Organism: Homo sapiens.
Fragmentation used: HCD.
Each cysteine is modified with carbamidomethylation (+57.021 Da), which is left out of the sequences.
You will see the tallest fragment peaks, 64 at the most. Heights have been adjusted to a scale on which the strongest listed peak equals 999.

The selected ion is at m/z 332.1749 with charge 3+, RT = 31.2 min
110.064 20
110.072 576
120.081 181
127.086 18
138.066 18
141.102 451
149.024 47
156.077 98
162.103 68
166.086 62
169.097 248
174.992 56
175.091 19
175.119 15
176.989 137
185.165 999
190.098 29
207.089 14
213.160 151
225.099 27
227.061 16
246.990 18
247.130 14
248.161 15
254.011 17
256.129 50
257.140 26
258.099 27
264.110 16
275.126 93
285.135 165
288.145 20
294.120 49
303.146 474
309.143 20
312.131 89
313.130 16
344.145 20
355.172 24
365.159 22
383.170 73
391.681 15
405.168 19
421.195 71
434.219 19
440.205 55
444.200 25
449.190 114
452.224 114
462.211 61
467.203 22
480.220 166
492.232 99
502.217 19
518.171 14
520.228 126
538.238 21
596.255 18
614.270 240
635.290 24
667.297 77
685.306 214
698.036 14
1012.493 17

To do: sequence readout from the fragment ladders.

With m/z 332.1749 and charge 3+, the precursor has a neutral mass of 993.503 Da.

The y ladder begins at 19.018 (water plus a proton) and is read from the C-terminus:
y1 166.086: +147.068 = F
y2 303.146: +137.060 = H
y3 440.205: +137.059 = H
y5 614.270: +174.065 = perhaps S + S
y6 685.306: +71.036 = A
Beyond the last y ion, up to the whole peptide (MH+): 309.20 = a gap of unknown composition

What the steps support is [309.20 Da]A[174.065 Da]HHF; they leave the rest open.

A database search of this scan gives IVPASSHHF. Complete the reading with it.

IVP accounts for the 309.20 gap (calc. 309.205).
SS accounts for the 174.065 gap (calc. 174.064).
The peptide's calculated mass is 993.503 Da.

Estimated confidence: 99%
Fragment ions: {"imm H": 110.072, "imm F": 120.081, "int(PA-CO)": 141.102, "y1": 166.086, "int(PA)": 169.097, "a2": 185.165, "int(SH-H2O)": 207.089, "b2": 213.160, "int(SH)": 225.099, "int(HH-CO)": 247.130, "int(PAS)": 256.129, "int(HH)": 275.126, "y2-H2O": 285.135, "int(SSH-H2O)": 294.120, "y2": 303.146, "int(SSH)": 312.131, "int(ASSH)": 383.170, "y7^2+": 391.681, "y3": 440.205, "int(SSHH)": 449.190, "int(PASSH)": 480.220, "y5-H2O": 596.255, "y5": 614.270, "y6-H2O": 667.297, "y6": 685.306}